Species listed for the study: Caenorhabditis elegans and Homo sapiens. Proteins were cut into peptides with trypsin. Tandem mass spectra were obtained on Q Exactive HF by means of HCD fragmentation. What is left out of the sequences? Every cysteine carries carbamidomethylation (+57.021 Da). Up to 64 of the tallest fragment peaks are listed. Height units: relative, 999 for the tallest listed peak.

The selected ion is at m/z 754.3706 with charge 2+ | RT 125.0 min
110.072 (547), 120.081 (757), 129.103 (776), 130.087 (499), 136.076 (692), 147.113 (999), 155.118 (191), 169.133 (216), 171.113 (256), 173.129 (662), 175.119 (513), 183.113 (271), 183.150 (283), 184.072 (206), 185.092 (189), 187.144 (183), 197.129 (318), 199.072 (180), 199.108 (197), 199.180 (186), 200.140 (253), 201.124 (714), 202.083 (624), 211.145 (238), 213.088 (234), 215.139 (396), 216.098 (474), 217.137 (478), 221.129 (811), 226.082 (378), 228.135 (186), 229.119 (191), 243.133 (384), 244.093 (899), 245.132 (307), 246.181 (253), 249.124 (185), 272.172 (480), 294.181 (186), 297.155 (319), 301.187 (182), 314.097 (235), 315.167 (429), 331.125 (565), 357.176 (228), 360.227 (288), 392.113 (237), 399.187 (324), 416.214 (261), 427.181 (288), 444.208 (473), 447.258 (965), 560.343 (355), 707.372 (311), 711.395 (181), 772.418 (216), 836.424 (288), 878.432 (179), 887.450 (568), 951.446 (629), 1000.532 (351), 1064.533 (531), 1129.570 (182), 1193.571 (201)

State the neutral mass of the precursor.
1506.727 Da, obtained as 2 × (m/z − 1.00728).

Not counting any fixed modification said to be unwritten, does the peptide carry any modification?
Reportable modification: yes; oxidation on M8.

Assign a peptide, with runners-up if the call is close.
LSNELDEM(+15.99)ISNVK, 99%

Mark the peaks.
147.113 is y1, 246.181 is y2, 360.227 is y3, 447.258 is y4, 560.343 is y5, 707.372 is y6, 836.424 is y7, 951.446 is y8, 1064.533 is y9, 1193.571 is y10, 201.124 is b2, 315.167 is b3, 444.208 is b4, 129.103 is y1-H2O, 130.087 is y1-NH3, 772.418 is y7-CH4SO, 887.450 is y8-CH4SO, 1000.532 is y9-CH4SO, 1129.570 is y10-CH4SO, 183.113 is b2-H2O, 297.155 is b3-H2O, 427.181 is b4-NH3, 173.129 is a2, 416.214 is a4, 331.125 is int(SNE), 357.176 is int(NEL), 392.113 is int(DEM(+15.99))

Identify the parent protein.
MICOS complex subunit MIC60-2 (immt-2, Q9XXN2, Caenorhabditis elegans), residues 256 to 268.